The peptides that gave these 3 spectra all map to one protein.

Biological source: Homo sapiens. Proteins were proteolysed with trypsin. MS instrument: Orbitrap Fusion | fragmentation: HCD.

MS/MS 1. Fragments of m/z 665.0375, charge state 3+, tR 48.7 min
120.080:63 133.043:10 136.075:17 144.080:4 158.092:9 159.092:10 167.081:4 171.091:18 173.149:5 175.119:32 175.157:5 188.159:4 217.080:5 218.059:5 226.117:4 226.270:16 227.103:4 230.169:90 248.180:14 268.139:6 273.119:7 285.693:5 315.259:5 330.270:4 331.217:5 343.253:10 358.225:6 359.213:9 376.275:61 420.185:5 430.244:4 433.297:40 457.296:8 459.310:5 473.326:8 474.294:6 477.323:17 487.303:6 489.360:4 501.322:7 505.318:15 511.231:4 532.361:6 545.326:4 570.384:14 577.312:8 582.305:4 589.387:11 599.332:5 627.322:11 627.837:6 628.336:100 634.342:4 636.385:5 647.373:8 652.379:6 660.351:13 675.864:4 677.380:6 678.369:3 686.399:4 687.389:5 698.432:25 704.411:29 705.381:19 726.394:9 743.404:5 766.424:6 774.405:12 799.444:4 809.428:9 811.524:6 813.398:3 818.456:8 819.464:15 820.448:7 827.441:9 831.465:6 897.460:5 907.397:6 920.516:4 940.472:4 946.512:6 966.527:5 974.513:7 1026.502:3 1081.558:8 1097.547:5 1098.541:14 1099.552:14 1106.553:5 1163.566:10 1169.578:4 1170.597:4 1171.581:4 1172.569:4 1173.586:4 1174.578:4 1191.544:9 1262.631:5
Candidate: (tmt)-QVLQISEEANFEK(tmt)
Conf.: firm
Peak assignments: 376.28: y(1) +K(tmt), 505.32: y(2) +E, 652.38: y(3) +F, 766.42: y(4) +N, 966.53: y(6) +EA, 818.46: y(12)^2, 358.23: b(1) +(tmt)-Q, 457.30: b(2) +V, 570.38: b(3) +L, 698.43: b(4) +Q, 811.52: b(5) +I, 487.30: y(2)-H2O, 819.46: y(5)-H2O, 820.45: y(5)-NH3, 809.43: y(12)-H2O^2, 120.08: immonium F, 230.17: whole tag

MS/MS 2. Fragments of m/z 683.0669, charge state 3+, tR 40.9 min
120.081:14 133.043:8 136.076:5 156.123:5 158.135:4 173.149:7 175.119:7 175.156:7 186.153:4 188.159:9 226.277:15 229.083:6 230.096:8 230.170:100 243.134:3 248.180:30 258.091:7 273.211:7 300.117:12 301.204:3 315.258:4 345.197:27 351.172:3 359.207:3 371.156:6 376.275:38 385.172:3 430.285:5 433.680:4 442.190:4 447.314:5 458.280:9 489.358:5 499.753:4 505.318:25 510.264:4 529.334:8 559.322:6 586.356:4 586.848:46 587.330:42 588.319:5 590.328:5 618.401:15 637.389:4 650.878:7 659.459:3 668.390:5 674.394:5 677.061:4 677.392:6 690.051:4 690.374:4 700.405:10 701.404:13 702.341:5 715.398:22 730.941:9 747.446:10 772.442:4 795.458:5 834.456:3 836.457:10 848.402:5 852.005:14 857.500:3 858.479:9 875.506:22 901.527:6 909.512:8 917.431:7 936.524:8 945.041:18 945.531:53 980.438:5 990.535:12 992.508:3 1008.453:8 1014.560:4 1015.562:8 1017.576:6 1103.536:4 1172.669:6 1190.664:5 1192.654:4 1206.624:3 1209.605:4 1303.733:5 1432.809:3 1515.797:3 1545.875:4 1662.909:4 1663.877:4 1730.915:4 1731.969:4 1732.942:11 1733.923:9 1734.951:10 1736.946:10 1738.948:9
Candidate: (tmt)-DLEIK(tmt)DQEIEK(tmt)
Conf.: firm
Peak assignments: 376.28: y(1) +K(tmt), 505.32: y(2) +E, 618.40: y(3) +I, 747.45: y(4) +E, 875.51: y(5) +Q, 990.54: y(6) +D, 674.39: y(7)^2 +K(tmt), 730.94: y(8)^2 +I, 795.46: y(9)^2 +E, 852.01: y(10)^2 +L, 345.20: b(1) +(tmt)-D, 458.28: b(2) +L, 587.33: b(3) +E, 700.41: b(4) +I, 529.33: b(5)^2 +K(tmt), 586.85: b(6)^2 +D, 650.88: b(7)^2 +Q, 715.40: b(8)^2 +E, 836.46: b(10)^2 +IE, 857.50: y(5)-H2O, 858.48: y(5)-NH3, 430.29: a(2), 559.32: a(3), 677.06: precursor-H2O^3, 677.39: precursor-NH3^3, 230.17: whole tag

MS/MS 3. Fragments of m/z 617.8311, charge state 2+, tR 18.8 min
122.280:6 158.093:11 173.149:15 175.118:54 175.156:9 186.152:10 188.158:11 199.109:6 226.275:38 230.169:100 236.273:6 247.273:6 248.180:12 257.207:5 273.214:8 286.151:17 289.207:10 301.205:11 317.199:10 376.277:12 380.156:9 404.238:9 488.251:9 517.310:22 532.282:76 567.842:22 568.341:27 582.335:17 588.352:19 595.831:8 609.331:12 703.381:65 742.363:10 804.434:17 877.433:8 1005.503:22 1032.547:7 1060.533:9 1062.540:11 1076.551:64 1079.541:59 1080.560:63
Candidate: (tmt)-SSLADTQQR
Conf.: firm
Peak assignments: 175.12: y(1) +R, 532.28: y(4) +TQQ, 317.20: b(1) +(tmt)-S, 404.24: b(2) +S, 517.31: b(3) +L, 588.35: b(4) +A, 703.38: b(5) +D, 804.43: b(6) +T, 1060.53: b(8) +QQ, 158.09: y(1)-NH3, 286.15: y(2)-NH3, 289.21: a(1), 1032.55: a(8), 609.33: precursor-NH3^2, 230.17: whole tag

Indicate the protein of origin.
Serologically defined colon cancer antigen 8 (SDCCAG8, Q86SQ7).

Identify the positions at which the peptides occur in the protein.
SSLADTQQR (324-332), QVLQISEEANFEK (342-354), DLEIKDQEIEK (485-495).

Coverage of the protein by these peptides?
covered=33; length=713 residues; coverage=5%